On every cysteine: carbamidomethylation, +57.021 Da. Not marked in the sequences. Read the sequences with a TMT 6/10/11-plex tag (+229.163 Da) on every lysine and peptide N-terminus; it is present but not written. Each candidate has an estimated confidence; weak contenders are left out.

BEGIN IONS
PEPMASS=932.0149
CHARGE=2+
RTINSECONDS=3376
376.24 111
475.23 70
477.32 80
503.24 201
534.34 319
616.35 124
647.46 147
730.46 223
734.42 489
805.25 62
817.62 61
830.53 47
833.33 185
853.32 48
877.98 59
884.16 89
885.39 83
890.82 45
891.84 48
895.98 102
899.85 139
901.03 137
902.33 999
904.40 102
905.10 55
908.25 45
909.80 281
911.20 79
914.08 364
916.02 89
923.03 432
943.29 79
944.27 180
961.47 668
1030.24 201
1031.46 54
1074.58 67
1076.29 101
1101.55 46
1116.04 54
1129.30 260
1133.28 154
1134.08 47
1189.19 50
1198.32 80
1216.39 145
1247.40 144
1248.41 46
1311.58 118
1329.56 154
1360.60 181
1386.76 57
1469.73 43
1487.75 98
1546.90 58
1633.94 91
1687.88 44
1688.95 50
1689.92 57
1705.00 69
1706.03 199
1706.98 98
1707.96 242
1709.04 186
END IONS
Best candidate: SGELNGDQVSLGTK 99%
Modifications: only the fixed ones
Theoretical neutral mass: 1862.0151 Da
Mass error: +0.1 ppm
Backbone bonds with an ion: 12 of 13
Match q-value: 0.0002
Protein: Protein CUSTOS (CUSTOS, Q96C57)
Position in protein: 223-236
Stretches of unproven order: G2-E3
Fragment annotation:
ion	m/z
y1	376.24
a3	475.23
y2	477.32
b3	503.24
y3	534.34
b4	616.35
y4	647.46
b5	730.46
y5	734.42
y6	833.33
b7-H2O	884.16
b7	902.33
p-H2O++	923.03
y7	961.47
b8	1030.24
y8	1076.29
a9	1101.55
b9	1129.30
y9	1133.28
y9 M+1	1134.08
b10-H2O	1198.32
b10	1216.39
y10	1247.40
y10 M+1	1248.41
b11-H2O	1311.58
b11	1329.56
y11	1360.60
b12	1386.76
b13-H2O	1469.73
b13	1487.75
y13	1546.90

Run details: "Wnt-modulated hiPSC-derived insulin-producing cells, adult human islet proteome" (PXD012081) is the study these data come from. Organism(s): Homo sapiens. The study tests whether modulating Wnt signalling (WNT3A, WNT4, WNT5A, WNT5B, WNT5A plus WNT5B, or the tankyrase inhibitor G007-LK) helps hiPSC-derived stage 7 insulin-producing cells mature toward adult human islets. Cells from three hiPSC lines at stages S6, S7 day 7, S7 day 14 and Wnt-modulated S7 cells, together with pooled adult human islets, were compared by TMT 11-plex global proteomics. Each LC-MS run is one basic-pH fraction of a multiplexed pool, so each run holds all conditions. Recorded for this sample: run type: fraction series; material: hiPSC-derived pancreatic endocrine cells and adult pancreatic islets (mixed in TMT pool); extract: basic pH reversed-phase peptide fraction. Digestion: trypsin. Precursors were fragmented using CID; instrument: Orbitrap Fusion. Low-resolution MS/MS; allow 0.5 m/z on fragment masses.